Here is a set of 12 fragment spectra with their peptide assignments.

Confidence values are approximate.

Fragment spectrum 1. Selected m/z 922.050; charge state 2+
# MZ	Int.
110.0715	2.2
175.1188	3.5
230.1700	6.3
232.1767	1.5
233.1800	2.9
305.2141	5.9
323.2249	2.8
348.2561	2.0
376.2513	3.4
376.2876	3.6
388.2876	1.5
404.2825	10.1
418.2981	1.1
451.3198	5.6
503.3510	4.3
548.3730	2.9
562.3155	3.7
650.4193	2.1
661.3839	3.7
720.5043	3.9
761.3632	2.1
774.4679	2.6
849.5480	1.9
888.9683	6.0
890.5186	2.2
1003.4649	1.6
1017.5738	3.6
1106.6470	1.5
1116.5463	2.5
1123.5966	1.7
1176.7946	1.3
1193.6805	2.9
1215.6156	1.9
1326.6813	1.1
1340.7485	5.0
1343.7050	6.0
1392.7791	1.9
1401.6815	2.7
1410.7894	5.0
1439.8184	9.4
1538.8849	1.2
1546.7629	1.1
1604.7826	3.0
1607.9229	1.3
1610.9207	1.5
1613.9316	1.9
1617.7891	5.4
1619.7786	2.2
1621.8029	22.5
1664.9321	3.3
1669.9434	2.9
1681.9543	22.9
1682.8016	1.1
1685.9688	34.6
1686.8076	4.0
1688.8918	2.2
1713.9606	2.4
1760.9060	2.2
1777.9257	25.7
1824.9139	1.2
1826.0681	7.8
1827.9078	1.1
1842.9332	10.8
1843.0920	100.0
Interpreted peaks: {"305.2141": "intact tag", "376.2876": "a1", "404.2825": "b1", "451.3198": "y1", "503.3510": "b2", "650.4193": "b3", "720.5043": "y3", "849.5480": "y4", "1106.6470": "y6", "1123.5966": "b7", "1193.6805": "y7", "1340.7485": "y8", "1392.7791": "b9", "1439.8184": "y9", "1843.0920": "precursor"}
Matches:
1. (+304.21)-VVFSQEELRK(+304.21) (very likely)

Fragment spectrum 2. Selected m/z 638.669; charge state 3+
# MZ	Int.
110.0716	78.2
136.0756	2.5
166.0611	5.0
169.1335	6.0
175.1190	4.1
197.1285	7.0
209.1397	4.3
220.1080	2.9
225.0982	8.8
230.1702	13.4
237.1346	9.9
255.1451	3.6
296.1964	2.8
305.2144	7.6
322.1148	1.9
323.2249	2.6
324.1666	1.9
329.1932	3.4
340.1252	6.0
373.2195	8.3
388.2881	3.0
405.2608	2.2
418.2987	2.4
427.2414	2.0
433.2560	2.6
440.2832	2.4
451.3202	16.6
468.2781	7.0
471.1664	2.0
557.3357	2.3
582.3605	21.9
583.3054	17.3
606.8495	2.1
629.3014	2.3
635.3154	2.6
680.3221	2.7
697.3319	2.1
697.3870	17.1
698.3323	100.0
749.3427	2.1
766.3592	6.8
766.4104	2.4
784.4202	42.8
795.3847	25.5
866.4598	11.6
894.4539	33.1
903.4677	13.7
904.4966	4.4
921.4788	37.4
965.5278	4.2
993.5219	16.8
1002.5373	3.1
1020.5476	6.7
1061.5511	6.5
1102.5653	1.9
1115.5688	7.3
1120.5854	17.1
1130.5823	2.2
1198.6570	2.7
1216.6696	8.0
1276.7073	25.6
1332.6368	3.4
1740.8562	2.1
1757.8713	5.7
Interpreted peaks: {"110.0716": "imm(H)", "136.0756": "imm(Y)", "169.1335": "int PV-CO", "197.1285": "int PV", "209.1397": "int VH-CO", "225.0982": "int HS", "237.1346": "int VH", "296.1964": "int PVV", "305.2144": "intact tag", "322.1148": "int HSD-H2O", "324.1666": "int VHS", "340.1252": "int HSD", "433.2560": "int PVVH", "440.2832": "a1", "451.3202": "y1", "468.2781": "b1", "471.1664": "int HSDM", "582.3605": "y2", "583.3054": "b2", "635.3154": "int PVVHSD", "680.3221": "b3-H2O", "697.3870": "y3", "698.3323": "b3", "766.4104": "y4-H2O", "784.4202": "y4", "795.3847": "b4", "866.4598": "a5", "894.4539": "b5", "903.4677": "y5-H2O", "921.4788": "y5", "965.5278": "a6", "993.5219": "b6", "1002.5373": "y6-H2O", "1020.5476": "y6", "1130.5823": "b7", "1198.6570": "y8-H2O", "1216.6696": "y8", "1332.6368": "b9"}
Matches:
1. (+304.21)-YDDPVVHSDMK(+304.21) (near certain)

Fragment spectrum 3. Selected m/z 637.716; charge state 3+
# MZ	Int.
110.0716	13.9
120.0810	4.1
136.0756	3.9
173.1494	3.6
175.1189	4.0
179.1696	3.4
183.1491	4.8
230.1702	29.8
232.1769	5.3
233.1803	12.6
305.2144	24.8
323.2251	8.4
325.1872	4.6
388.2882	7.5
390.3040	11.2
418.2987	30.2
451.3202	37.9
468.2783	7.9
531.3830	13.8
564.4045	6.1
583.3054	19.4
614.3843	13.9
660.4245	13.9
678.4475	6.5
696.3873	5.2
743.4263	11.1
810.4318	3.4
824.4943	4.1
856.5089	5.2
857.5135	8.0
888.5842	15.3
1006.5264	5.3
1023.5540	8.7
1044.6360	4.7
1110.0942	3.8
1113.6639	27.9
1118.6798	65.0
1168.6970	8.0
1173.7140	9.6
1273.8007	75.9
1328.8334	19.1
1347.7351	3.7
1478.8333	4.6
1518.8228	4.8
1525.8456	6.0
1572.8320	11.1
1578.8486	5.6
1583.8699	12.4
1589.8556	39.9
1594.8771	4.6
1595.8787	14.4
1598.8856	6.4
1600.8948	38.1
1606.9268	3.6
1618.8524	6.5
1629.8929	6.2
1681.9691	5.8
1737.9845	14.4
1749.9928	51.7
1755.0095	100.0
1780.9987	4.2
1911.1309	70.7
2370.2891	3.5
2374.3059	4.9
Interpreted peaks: {"136.0756": "imm(Y)", "305.2144": "intact tag", "451.3202": "y1", "468.2783": "b1", "564.4045": "y2", "583.3054": "b2", "678.4475": "y3", "696.3873": "b3", "810.4318": "b4", "888.5842": "y5", "1006.5264": "b6-NH3", "1023.5540": "b6", "1328.8334": "y9", "1347.7351": "b9", "1911.1309": "precursor"}
Matches:
1. (+304.21)-YDLNGRPLNIK(+304.21) (very likely)

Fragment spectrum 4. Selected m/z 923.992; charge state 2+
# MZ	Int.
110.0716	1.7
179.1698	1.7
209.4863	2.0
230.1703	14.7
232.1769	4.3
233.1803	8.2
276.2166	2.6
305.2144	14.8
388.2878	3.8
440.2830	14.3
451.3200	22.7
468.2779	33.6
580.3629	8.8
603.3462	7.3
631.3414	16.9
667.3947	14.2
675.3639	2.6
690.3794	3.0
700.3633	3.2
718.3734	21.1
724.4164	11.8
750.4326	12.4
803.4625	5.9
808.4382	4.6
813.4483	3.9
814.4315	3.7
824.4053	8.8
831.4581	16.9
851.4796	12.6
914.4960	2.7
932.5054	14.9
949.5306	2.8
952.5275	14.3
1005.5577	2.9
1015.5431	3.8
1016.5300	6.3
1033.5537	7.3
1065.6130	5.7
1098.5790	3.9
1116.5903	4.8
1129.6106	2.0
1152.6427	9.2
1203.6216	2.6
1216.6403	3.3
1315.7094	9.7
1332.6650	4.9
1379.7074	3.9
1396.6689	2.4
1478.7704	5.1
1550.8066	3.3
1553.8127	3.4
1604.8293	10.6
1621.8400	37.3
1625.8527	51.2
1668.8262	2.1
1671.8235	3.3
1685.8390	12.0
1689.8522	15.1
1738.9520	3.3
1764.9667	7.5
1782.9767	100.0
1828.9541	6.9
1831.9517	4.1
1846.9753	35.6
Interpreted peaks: {"305.2144": "intact tag", "440.2830": "a1", "451.3200": "y1", "468.2779": "b1", "580.3629": "y2", "603.3462": "a2", "631.3414": "b2", "667.3947": "y3", "690.3794": "a3", "700.3633": "b3-H2O", "718.3734": "b3", "750.4326": "y4-CH4SO", "803.4625": "a4", "813.4483": "b4-H2O", "814.4315": "y4", "831.4581": "b4", "851.4796": "y5-CH4SO", "914.4960": "b5-H2O", "932.5054": "b5", "952.5275": "y6-CH4SO", "1005.5577": "a6", "1015.5431": "b6-H2O", "1016.5300": "y6", "1033.5537": "b6", "1065.6130": "y7-CH4SO", "1116.5903": "b7-CH4SO", "1129.6106": "y7", "1152.6427": "y8-CH4SO", "1203.6216": "b8-CH4SO", "1216.6403": "y8", "1315.7094": "y9-CH4SO", "1332.6650": "b9-CH4SO", "1379.7074": "y9", "1396.6689": "b9", "1846.9753": "precursor"}
Matches:
1. (+304.21)-YYSLTTM(+15.99)SEK(+304.21) (near certain)

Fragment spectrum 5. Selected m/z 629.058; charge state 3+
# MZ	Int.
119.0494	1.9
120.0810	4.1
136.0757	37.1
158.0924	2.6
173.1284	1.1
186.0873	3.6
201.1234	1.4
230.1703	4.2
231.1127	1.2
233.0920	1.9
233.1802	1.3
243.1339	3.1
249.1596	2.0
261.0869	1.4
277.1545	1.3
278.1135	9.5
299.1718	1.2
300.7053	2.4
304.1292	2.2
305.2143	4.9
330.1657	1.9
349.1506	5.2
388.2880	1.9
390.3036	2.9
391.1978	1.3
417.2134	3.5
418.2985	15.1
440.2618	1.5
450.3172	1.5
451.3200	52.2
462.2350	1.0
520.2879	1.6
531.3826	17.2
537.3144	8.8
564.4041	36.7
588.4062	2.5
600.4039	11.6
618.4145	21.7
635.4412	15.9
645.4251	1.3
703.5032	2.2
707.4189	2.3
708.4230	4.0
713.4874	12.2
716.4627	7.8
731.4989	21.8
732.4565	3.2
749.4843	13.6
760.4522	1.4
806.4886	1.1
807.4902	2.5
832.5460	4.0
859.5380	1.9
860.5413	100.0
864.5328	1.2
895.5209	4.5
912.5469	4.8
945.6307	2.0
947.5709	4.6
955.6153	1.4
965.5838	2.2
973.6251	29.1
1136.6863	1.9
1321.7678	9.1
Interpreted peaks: {"136.0757": "imm(Y)", "158.0924": "int NA-CO", "173.1284": "int IS-CO", "186.0873": "int NA", "201.1234": "int IS", "243.1339": "int LE", "249.1596": "int IY-CO", "277.1545": "int IY", "278.1135": "int YN", "299.1718": "int NAL", "305.2143": "intact tag", "330.1657": "int SLE", "349.1506": "int YNA", "390.3036": "a1", "391.1978": "int IYN", "418.2985": "b1", "451.3200": "y1", "462.2350": "int IYNA", "531.3826": "b2", "564.4041": "y2", "600.4039": "b3-H2O", "618.4145": "b3", "635.4412": "y3", "703.5032": "a4", "713.4874": "b4-H2O", "731.4989": "b4", "732.4565": "y4-NH3", "749.4843": "y4", "832.5460": "a5", "860.5413": "b5", "895.5209": "y5-NH3", "912.5469": "y5", "945.6307": "a6", "955.6153": "b6-H2O", "973.6251": "b6", "1136.6863": "b7", "1321.7678": "b9"}
Matches:
1. (+304.21)-IISLEIYNALK(+304.21) (near certain)

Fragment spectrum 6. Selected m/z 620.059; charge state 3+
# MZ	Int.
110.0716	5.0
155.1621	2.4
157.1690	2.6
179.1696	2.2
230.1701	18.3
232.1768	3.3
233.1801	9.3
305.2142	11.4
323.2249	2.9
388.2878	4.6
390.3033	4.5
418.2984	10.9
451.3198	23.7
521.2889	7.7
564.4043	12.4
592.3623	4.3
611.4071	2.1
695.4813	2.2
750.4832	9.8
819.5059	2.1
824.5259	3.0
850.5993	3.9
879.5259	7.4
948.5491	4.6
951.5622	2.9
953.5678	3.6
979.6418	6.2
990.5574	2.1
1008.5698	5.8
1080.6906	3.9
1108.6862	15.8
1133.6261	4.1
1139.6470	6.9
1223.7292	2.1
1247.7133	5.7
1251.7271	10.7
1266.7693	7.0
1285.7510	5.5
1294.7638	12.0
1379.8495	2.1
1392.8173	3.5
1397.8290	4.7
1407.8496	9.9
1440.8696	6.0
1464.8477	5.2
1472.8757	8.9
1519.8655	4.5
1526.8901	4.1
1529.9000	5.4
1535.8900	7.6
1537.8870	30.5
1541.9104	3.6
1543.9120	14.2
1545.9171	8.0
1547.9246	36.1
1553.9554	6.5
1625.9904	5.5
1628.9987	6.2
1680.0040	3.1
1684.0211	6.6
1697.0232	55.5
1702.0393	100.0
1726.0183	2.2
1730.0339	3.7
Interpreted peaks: {"305.2142": "intact tag", "390.3033": "a1", "418.2984": "b1", "451.3198": "y1", "564.4043": "y2", "750.4832": "y3", "850.5993": "b2", "879.5259": "y4", "979.6418": "b3", "990.5574": "y5-H2O", "1008.5698": "y5", "1080.6906": "a4", "1108.6862": "b4", "1266.7693": "a5", "1294.7638": "b5", "1379.8495": "a6", "1407.8496": "b6", "1440.8696": "y6"}
Matches:
1. (+304.21)-LK(+304.21)EEWLK(+304.21) (near certain)

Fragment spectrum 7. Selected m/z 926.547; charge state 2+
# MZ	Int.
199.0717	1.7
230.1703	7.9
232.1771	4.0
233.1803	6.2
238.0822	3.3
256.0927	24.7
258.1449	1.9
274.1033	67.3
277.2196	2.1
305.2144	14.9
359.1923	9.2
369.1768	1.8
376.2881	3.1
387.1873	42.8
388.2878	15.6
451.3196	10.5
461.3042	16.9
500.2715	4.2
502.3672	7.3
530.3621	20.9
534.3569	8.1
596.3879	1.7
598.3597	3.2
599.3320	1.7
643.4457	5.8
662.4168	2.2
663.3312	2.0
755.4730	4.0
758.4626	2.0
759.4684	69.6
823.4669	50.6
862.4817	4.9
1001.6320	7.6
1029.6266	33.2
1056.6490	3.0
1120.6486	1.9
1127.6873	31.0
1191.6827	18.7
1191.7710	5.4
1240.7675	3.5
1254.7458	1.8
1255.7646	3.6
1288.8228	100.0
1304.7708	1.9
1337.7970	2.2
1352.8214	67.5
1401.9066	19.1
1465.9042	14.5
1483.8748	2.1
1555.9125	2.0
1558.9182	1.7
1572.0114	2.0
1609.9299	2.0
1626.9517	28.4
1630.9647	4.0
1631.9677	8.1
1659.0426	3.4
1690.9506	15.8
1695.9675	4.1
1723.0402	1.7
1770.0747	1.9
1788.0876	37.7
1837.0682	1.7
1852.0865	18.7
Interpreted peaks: {"199.0717": "b2-H2O", "256.0927": "b3-H2O", "258.1449": "int SGL", "274.1033": "b3", "305.2144": "intact tag", "359.1923": "a4", "369.1768": "b4-H2O", "387.1873": "b4", "451.3196": "y1", "500.2715": "b5", "534.3569": "y2-CH4SO", "598.3597": "y2", "643.4457": "int LPK(+304.21)", "662.4168": "y3-CH4SO", "755.4730": "int PK(+304.21)PQ", "759.4684": "y4-CH4SO", "823.4669": "y4", "1001.6320": "a7", "1029.6266": "b7", "1191.7710": "y5-CH4SO", "1254.7458": "b9", "1255.7646": "y5", "1288.8228": "y6-CH4SO", "1352.8214": "y6", "1401.9066": "y7-CH4SO", "1465.9042": "y7", "1572.0114": "y9-CH4SO", "1659.0426": "y10-CH4SO", "1723.0402": "y10", "1852.0865": "precursor"}
Matches:
1. (+42.01)-SSGLLPK(+304.21)PQM(+15.99)K(+304.21) (near certain)

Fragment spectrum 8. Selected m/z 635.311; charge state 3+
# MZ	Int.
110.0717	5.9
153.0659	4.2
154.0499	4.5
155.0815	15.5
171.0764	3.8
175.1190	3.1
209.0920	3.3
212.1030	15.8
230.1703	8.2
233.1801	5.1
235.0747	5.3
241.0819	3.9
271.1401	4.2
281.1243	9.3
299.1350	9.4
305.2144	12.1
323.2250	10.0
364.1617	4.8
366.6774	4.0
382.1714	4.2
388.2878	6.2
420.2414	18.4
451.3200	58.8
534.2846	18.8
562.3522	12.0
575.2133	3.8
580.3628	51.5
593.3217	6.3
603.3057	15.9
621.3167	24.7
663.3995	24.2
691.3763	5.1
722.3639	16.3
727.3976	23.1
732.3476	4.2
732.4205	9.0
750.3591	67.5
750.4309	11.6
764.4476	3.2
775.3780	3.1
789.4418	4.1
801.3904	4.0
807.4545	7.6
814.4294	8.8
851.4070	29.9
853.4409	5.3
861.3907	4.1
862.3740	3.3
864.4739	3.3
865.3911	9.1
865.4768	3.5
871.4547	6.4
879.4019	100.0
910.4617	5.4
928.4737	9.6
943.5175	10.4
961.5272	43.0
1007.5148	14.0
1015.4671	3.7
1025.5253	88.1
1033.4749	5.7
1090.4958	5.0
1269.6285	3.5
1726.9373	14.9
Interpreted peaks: {"155.0815": "int PG", "212.1030": "int PGG", "235.0747": "int SM(+15.99)", "299.1350": "int PGGS", "305.2144": "intact tag", "420.2414": "b1", "451.3200": "y1", "534.2846": "b2", "562.3522": "y2-H2O", "575.2133": "int PGGSM(+15.99)E", "580.3628": "y2", "593.3217": "a3", "603.3057": "b3-H2O", "621.3167": "b3", "663.3995": "y3-CH4SO", "722.3639": "a4", "727.3976": "y3", "732.3476": "b4-H2O", "750.3591": "b4", "750.4309": "y4-CH4SO", "807.4545": "y5-CH4SO", "814.4294": "y4", "851.4070": "a5", "853.4409": "y5-H2O", "861.3907": "b5-H2O", "862.3740": "b5-NH3", "864.4739": "y6-CH4SO", "865.4768": "y6-CH4SO isotope", "871.4547": "y5", "879.4019": "b5", "910.4617": "y6-H2O", "928.4737": "y6", "961.5272": "y7-CH4SO", "1007.5148": "y7-H2O", "1015.4671": "b7-H2O", "1025.5253": "y7", "1033.4749": "b7", "1090.4958": "b8"}
Matches:
1. (+304.21)-DNSEEPGGSM(+15.99)EK(+304.21) (near certain)

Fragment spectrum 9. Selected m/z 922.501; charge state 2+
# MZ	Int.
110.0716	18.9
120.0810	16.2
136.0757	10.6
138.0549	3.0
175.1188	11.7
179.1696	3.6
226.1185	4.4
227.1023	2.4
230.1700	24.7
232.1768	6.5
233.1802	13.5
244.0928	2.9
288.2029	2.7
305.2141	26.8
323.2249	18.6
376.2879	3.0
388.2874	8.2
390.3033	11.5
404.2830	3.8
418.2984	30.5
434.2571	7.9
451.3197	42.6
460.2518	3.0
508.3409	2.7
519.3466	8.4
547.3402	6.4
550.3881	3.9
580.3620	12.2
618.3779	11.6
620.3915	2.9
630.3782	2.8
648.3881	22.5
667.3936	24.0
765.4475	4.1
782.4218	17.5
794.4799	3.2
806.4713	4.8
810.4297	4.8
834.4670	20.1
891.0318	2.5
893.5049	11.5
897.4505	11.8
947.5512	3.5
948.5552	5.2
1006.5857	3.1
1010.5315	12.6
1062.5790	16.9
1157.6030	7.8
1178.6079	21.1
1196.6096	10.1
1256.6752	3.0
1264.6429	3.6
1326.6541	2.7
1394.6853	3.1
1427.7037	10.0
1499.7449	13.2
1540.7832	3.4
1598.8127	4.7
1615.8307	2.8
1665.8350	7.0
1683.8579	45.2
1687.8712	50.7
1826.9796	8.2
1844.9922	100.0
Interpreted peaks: {"305.2141": "intact tag", "390.3033": "a1", "418.2984": "b1", "451.3197": "y1", "519.3466": "b2", "580.3620": "y2", "620.3915": "a3", "630.3782": "b3-H2O", "648.3881": "b3", "667.3936": "y3", "782.4218": "y4", "806.4713": "a4", "834.4670": "b4", "897.4505": "y5", "947.5512": "b5", "1010.5315": "y6", "1062.5790": "b6", "1178.6079": "y7-H2O", "1196.6096": "y7", "1264.6429": "b8"}
Matches:
1. (+304.21)-LTEWLDDSEK(+304.21) (near certain)

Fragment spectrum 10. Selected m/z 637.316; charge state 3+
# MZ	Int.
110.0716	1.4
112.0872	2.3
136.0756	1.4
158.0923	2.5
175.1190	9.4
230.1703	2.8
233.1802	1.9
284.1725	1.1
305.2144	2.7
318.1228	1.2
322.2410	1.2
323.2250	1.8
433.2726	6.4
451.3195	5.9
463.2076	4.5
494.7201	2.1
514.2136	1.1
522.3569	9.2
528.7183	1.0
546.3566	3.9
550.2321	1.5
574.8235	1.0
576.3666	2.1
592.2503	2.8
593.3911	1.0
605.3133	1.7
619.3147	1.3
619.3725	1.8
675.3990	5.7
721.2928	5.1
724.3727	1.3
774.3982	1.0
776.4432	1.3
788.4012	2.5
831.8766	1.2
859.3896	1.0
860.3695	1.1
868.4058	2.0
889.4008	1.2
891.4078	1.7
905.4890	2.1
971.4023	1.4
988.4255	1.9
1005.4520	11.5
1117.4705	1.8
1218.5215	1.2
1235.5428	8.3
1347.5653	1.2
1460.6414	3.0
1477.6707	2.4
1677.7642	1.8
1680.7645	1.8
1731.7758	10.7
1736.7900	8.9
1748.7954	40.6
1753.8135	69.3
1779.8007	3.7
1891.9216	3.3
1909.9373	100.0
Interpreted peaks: {"112.0872": "imm(R-NH3)", "158.0923": "y1-NH3", "175.1190": "y1", "305.2144": "intact tag", "318.1228": "y2-NH3", "433.2726": "b1", "463.2076": "y3", "494.7201": "y7-NH3^2+", "546.3566": "b2", "592.2503": "y4", "675.3990": "b3", "721.2928": "y5", "724.3727": "b9^2+", "776.4432": "b4", "788.4012": "b10^2+", "859.3896": "y6-H2O", "860.3695": "y6-NH3", "905.4890": "b5", "988.4255": "y7-NH3", "1005.4520": "y7", "1117.4705": "y8-NH3", "1218.5215": "y9-NH3", "1235.5428": "y9", "1347.5653": "y10-NH3", "1460.6414": "y11-NH3", "1477.6707": "y11", "1909.9373": "precursor"}
Matches:
1. (+304.21)-QLETEQREEQC(+57.02)R (near certain)

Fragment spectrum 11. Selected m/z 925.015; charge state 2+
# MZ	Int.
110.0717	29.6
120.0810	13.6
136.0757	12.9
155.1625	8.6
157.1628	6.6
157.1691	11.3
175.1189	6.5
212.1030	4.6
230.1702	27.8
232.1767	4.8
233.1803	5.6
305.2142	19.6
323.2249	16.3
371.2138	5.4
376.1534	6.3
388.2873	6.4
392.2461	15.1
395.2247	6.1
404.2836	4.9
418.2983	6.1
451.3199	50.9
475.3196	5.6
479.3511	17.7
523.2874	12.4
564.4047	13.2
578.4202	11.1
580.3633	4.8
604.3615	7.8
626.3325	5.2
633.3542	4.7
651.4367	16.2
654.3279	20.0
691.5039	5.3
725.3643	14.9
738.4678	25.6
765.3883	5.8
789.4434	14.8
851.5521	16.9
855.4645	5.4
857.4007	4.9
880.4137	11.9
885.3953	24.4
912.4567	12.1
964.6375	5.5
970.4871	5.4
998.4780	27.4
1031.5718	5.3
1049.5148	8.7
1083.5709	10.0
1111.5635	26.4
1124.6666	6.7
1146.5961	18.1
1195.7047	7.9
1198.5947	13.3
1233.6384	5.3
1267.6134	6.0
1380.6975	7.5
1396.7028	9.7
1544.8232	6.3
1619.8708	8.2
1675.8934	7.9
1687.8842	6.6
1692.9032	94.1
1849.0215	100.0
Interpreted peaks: {"305.2142": "intact tag", "392.2461": "b1", "451.3199": "y1", "523.2874": "b2", "564.4047": "y2", "626.3325": "a3", "651.4367": "y3", "654.3279": "b3", "725.3643": "b4", "738.4678": "y4", "851.5521": "y5", "857.4007": "a5", "885.3953": "b5", "964.6375": "y6", "970.4871": "a6", "998.4780": "b6", "1083.5709": "a7", "1111.5635": "b7", "1124.6666": "y7", "1195.7047": "y8", "1198.5947": "b8", "1267.6134": "b9-H2O", "1380.6975": "b10-H2O", "1849.0215": "precursor"}
Matches:
1. (+304.21)-SMMAC(+57.02)LLSSLK(+304.21) (near certain)

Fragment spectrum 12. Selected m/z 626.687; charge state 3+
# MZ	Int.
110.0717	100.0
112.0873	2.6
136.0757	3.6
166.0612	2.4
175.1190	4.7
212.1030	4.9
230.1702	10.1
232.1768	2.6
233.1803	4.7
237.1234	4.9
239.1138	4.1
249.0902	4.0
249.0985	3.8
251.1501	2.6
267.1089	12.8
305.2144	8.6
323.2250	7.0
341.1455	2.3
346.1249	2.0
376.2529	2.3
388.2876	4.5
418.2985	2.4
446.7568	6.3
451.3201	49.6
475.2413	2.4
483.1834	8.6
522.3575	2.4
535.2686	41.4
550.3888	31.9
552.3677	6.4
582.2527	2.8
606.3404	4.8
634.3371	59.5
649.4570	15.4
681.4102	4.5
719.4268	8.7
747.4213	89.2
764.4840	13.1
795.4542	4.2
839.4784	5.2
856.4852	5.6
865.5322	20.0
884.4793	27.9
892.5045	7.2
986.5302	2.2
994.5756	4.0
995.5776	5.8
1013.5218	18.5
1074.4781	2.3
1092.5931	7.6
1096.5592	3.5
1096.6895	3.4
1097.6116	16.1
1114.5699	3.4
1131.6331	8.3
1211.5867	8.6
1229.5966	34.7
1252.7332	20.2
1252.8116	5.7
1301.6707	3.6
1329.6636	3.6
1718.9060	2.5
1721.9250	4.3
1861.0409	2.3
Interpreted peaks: {"110.0717": "imm(H)", "239.1138": "int HE-CO", "249.0985": "int HE-H2O", "251.1501": "int IH", "267.1089": "int HE", "305.2144": "intact tag", "346.1249": "int ETD", "451.3201": "y1", "483.1834": "int HETD", "535.2686": "b2", "550.3888": "y2", "606.3404": "a3", "634.3371": "b3", "649.4570": "y3", "719.4268": "a4", "747.4213": "b4", "764.4840": "y4", "856.4852": "a5", "865.5322": "y5", "884.4793": "b5", "994.5756": "y6", "1013.5218": "b6", "1096.5592": "b7-H2O", "1114.5699": "b7", "1131.6331": "y7", "1211.5867": "b8-H2O", "1229.5966": "b8"}
Matches:
1. (+304.21)-DDVIHETDVVK(+304.21) (near certain)

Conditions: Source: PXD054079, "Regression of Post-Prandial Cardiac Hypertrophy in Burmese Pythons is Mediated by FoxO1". Organism(s): Python bivittatus. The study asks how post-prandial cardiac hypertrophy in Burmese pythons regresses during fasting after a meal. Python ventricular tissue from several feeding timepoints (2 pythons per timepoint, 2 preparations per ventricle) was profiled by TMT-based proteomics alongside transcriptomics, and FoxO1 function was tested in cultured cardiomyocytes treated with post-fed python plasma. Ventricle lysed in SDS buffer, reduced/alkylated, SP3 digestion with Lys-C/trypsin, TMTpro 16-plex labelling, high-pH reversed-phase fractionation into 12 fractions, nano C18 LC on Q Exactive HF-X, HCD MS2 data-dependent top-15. Digestion of the proteins employed trypsin. Instrument = Q Exactive HF-X. Where isotope peaks gave a fragment's charge, it was converted to its singly charged m/z.